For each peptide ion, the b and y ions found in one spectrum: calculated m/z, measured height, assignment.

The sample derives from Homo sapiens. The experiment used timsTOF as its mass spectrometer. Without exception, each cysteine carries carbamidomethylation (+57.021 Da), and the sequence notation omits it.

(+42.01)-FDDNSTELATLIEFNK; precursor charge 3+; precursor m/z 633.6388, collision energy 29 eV
468.263 <352>[y8²⁺] 650.351 <400>[y5] 763.435 <1000>[y6]

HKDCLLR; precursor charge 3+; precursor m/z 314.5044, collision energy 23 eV
288.203 <784>[y2] 401.287 <1000>[y3] 561.318 <864>[y4] 654.303 <750>[b5] 676.345 <920>[y5]

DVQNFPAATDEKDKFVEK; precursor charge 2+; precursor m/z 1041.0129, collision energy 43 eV
604.273 <1000>[b5] 765.414 <230>[y6] 893.509 <454>[y7] 1059.474 <421>[b10] 1380.701 <441>[y12]
1477.753 <303>[y13]

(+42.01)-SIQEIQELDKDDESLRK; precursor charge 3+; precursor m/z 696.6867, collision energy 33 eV
243.134 <926>[b2] 374.203 <631>[y6²⁺] 613.319 <475>[b5] 674.341 <615>[y11²⁺] 738.370 <377>[y12²⁺]
741.378 <631>[b6] 794.912 <1000>[y13²⁺] 859.434 <574>[y14²⁺] 923.463 <533>[y15²⁺] 980.005 <935>[y16²⁺]
1456.680 <467>[b12]

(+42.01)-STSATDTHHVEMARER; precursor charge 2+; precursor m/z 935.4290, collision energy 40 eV
231.098 <1000>[b2] 318.130 <362>[b3] 605.241 <347>[b6] 706.289 <306>[b7] 1164.569 <179>[y9]
1552.729 <311>[y13] 1639.760 <163>[y14]